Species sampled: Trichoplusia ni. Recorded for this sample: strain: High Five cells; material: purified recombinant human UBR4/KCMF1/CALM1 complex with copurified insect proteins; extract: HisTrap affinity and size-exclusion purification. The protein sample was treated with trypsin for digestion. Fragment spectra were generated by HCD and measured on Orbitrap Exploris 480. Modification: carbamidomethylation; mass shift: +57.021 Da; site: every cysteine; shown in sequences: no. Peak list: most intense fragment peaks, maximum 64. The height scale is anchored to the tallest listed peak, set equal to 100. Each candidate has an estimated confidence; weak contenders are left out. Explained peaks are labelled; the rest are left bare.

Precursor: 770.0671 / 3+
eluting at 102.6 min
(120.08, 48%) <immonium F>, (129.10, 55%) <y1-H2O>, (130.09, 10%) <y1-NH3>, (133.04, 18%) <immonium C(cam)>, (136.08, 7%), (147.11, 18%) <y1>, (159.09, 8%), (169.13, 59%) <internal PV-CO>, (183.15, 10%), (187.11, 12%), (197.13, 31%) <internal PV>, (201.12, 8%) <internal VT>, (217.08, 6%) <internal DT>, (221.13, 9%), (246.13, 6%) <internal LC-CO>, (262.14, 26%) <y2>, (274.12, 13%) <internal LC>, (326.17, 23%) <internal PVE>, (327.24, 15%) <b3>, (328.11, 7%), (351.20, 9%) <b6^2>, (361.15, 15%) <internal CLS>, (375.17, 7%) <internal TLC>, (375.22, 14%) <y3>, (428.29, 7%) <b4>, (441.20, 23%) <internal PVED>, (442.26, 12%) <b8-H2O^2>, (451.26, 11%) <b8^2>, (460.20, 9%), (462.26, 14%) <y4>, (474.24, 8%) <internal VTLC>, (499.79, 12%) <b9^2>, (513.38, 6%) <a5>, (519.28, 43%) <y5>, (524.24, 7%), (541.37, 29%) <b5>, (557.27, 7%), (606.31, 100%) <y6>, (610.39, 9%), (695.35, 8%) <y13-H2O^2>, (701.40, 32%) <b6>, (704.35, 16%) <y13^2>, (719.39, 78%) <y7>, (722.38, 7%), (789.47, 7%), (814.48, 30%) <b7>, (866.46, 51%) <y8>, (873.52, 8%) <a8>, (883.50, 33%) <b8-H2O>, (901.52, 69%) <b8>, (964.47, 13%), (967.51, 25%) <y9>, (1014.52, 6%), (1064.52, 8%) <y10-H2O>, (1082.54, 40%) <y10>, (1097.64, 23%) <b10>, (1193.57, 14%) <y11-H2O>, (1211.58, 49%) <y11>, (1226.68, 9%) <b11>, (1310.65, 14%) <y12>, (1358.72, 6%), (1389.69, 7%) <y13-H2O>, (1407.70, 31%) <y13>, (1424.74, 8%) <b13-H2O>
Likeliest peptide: KVVTLCLSPVEDTFLSGSLDK, 90%
Intensity explained: 91%
Bond coverage: 18 of 20
Observed mass: 2307.179 Da
Order taken from the database: K1-V3